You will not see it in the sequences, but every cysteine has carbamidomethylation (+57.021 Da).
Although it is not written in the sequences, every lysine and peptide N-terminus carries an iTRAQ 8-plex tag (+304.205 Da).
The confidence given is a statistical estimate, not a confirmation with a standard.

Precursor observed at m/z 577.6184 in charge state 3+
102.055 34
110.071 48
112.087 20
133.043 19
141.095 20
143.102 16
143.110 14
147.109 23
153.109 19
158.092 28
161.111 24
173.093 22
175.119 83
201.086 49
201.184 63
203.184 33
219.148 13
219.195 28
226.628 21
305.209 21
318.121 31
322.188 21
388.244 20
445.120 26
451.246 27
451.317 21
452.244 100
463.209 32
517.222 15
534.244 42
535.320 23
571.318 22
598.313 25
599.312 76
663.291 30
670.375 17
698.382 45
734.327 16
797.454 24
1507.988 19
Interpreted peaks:
102.055	Imm-E
112.087	Imm-R-NH3
133.043	Imm-C(cam)
158.092	y1-NH3+
173.093	internal-AE-CO
175.119	y1+
201.086	internal-AE
305.209	cleaved tag
318.121	y2-NH3+
452.244	b1+
463.209	y4+
534.244	y5+
535.320	b2-CH4SO+
571.318	a2+
599.312	b2+
663.291	y6+
670.375	a3+
698.382	b3+
734.327	y7+
797.454	b4+
Top hit: M[Oxidation]FVVAEAEAGACR 99%
Mods: oxidation on M1; Calculated monoisotopic mass: 1729.8434 Da; Precursor mass error: -5.8 ppm; Share of listed intensity explained: 60%; Bond coverage: 9 of 12; Precursor neutral mass: 1729.833 Da

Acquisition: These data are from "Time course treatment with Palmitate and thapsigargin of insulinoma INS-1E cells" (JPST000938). The sample derives from Rattus rattus. Recorded for this sample: material: INS-1E insulinoma cells; strain: INS-1E. Digestion of the proteins employed trypsin. The instrument in this experiment was LTQ Orbitrap Velos; ions were fragmented by HCD.